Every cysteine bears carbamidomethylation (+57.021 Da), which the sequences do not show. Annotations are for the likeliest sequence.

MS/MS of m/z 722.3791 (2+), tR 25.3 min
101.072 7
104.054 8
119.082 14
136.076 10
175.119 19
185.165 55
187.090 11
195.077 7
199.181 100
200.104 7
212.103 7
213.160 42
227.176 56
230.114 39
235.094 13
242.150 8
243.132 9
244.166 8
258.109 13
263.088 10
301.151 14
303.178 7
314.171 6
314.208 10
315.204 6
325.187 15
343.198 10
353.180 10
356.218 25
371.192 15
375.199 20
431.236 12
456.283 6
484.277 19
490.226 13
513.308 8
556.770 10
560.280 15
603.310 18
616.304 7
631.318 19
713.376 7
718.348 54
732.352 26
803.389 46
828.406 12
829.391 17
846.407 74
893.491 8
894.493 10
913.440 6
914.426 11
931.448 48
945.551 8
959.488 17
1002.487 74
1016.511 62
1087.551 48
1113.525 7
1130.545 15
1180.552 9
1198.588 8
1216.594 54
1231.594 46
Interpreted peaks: 175.12 is y1 +R | 375.20 is y3 +AE | 490.23 is y4 +D | 603.31 is y5 +I | 732.35 is y6 +E | 803.39 is y7 +A | 931.45 is y8 +Q | 1002.49 is y9 +A | 1130.55 is y10 +Q | 1231.59 is y11 +T | 616.30 is y11++ | 213.16 is b2 +IV | 314.21 is b3 +T | 513.31 is b5 +QA | 913.44 is y8-H2O | 914.43 is y8-NH3 | 1113.53 is y10-NH3 | 556.77 is y10-H2O++ | 185.17 is a2 | 713.38 is p-H2O++ | 301.15 is internal-TQA | 314.17 is internal-AEI | 101.07 is Imm-Q
Assignment: IVTQAQAEIDAER (99%)
Theoretical neutral mass: 1442.7365 Da | Precursor error: +4.9 ppm | Explained intensity: 37% | Backbone bonds with an ion: 10 of 12 | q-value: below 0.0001 | Species: Photorhabdus laumondii | Precursor neutral mass: 1442.744 Da

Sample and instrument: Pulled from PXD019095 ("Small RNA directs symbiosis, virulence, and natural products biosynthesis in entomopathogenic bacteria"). Source species: Photorhabdus laumondii. Protease: trypsin. Instrument used: Q Exactive.